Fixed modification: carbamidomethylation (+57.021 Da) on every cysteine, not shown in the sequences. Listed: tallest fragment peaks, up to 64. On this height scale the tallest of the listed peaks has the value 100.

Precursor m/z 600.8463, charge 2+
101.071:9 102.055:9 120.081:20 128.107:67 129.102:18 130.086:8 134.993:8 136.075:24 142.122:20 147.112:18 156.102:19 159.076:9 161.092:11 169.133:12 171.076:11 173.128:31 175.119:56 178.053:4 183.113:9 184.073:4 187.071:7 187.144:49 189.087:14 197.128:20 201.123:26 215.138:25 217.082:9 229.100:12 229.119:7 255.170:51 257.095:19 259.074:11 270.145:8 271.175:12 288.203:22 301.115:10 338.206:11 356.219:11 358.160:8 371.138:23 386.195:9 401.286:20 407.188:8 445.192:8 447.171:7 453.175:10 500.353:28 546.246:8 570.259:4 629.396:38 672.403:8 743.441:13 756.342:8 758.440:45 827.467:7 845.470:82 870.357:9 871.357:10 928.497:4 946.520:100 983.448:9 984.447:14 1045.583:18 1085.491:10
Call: [Acetyl]-IVTSEEVIIR - confident
Chemical formula: C53H93N13O18
Calculated monoisotopic mass: 1199.6762 Da
Share of listed intensity explained: 61%
Neutral mass: 1199.678 Da
What each peak is:
101.071 9 unknown
102.055 9 imm E
120.081 20 unknown
128.107 67 a1
129.102 18 unknown
130.086 8 unknown
134.993 8 unknown
136.075 24 unknown
142.122 20 unknown
147.112 18 unknown
156.102 19 b1
159.076 9 unknown
161.092 11 TS-28 internal
169.133 12 unknown
171.076 11 TS-18 internal
173.128 31 VT-28 internal
175.119 56 y1
178.053 4 unknown
183.113 9 VT-18 internal
184.073 4 unknown
187.071 7 unknown
187.144 49 unknown
189.087 14 TS internal
197.128 20 unknown
201.123 26 VT internal
215.138 25 unknown
217.082 9 SE internal
229.100 12 unknown
229.119 7 EV internal
255.170 51 b2
257.095 19 unknown
259.074 11 unknown
270.145 8 unknown
271.175 12 y2-17
288.203 22 y2
301.115 10 unknown
338.206 11 b3-18
356.219 11 b3
358.160 8 EEV internal
371.138 23 unknown
386.195 9 unknown
401.286 20 y3
407.188 8 unknown
445.192 8 SEEV internal
447.171 7 TSEE internal
453.175 10 unknown
500.353 28 y4
546.246 8 unknown
570.259 4 unknown
629.396 38 y5
672.403 8 unknown
743.441 13 unknown
756.342 8 unknown
758.440 45 y6
827.467 7 y7-18
845.470 82 y7
870.357 9 unknown
871.357 10 unknown
928.497 4 unknown
946.520 100 y8
983.448 9 unknown
984.447 14 unknown
1045.583 18 y9
1085.491 10 unknown

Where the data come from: The sample material stems from Homo sapiens. Recorded for this sample: run type: fraction series; material: post-mortem brain tissue; clinical group: dementia; fraction: ERLIC fraction 06. Proteolysis: trypsin. Fragmentation: HCD.